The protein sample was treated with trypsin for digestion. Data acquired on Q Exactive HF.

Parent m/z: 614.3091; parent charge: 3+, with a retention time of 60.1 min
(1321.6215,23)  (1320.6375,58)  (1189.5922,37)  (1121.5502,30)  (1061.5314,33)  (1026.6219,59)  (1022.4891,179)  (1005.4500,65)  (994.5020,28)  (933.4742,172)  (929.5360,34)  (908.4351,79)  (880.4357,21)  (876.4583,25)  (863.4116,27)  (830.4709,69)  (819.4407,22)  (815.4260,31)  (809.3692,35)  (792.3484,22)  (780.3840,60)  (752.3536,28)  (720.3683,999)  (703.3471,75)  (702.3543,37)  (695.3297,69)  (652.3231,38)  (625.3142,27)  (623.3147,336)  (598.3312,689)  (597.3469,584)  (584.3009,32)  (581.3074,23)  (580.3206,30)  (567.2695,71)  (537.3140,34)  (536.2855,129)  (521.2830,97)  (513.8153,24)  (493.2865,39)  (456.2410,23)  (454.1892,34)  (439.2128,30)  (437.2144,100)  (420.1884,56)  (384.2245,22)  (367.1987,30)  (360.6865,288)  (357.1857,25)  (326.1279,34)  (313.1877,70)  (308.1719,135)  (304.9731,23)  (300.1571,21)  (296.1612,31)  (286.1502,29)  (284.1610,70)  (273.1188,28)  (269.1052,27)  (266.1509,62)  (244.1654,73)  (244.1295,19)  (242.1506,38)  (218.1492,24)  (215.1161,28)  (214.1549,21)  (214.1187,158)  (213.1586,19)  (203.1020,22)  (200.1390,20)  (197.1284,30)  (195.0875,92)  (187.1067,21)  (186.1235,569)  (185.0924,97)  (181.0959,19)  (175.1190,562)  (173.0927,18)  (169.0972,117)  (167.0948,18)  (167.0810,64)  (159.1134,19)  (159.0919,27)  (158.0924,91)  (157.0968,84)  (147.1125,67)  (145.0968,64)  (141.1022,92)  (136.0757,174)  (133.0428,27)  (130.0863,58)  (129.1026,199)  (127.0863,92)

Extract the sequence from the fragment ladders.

Neutral mass 1839.905 Da (precursor m/z 614.3091, 3+).

In the y series, reading runs from the C-terminus and begins at water plus a proton (19.018):
y1 175.1190: +156.1012 = R
y3 437.2144: +262.0954 = a mass that would fit D + F, or M + M
y4 536.2855: +99.0711 = V
y5 623.3147: +87.0292 = S
y6 720.3683: +97.0536 = P
y7 819.4407: +99.0724 = V
y8 876.4583: +57.0176 = G
y9 933.4742: +57.0159 = G
y10 1061.5314: +128.0572 = Q
y11 1189.5922: +128.0608 = Q
y12 1320.6375: +131.0453 = M
Remaining mass between the last y ion and MH+: 520.28 = a stretch of undetermined residues

b series, read from the N-terminus, starting from a proton (1.007):
b2 214.1187: +213.1114 = a mass that would fit G + R, or N + V
b4 384.2245: +170.1058 = a mass that would fit A + V, or G + L/I
b5 521.2830: +137.0585 = H
b6 652.3231: +131.0401 = M
b7 780.3840: +128.0609 = Q
b8 908.4351: +128.0511 = Q
b 1022.4891: +114.0540 = perhaps N, or G + G
b 1121.5502: +99.0611 = V

The steps fix (213.1114 Da)(170.1058 Da)HMQQGGVPSV(262.0954 Da)R, where a mass stands for residues that they leave open.

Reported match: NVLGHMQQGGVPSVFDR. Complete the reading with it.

Gap 213.1114 -> NV (213.111)
Gap 170.1058 -> LG (170.106)
Gap 262.0954 -> FD (262.095)
The peptide's calculated mass is 1839.905 Da.

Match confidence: confident, 99%
Peak labels:
- 720.37: y6
- 186.12: a2
- 175.12: y1
- 623.31: y5
- 360.69: y6(2+)
- 129.10: int. GV-28
- 1022.49: b10
- 933.47: y9
- 214.12: b2
- 308.17: int. LGH
- 536.29: y4
- 169.10: int. SV-18
- 437.21: y3
- 185.09: int. PS
- 521.28: b5
- 195.09: int. GH
- 158.09: y1-17
- 157.10: int. GV
- 908.44: b8
- 703.35: y6-17
- 284.16: int. VPS
- 1005.45: b10-17
- 167.08: int. PS-18
- 266.15: int. VPS-18
- 780.38: b7
- 1320.64: y12
- 420.19: y3-17
- 493.29: a5
- 652.32: b6
- 702.35: y6-18
- 1189.59: y11
- 326.13: int. GHM
- 454.19: int. GHMQ
- 1061.53: y10
- 367.20: b4-17
- 197.13: int. VP
- 1121.55: b11
- 439.21: int. LGHM
- 273.12: y2-17
- 269.11: int. HM
- 876.46: y8
- 384.22: b4
- 819.44: y7
- 187.11: int. SV
- 213.16: int. VL
- 159.11: int. SV-28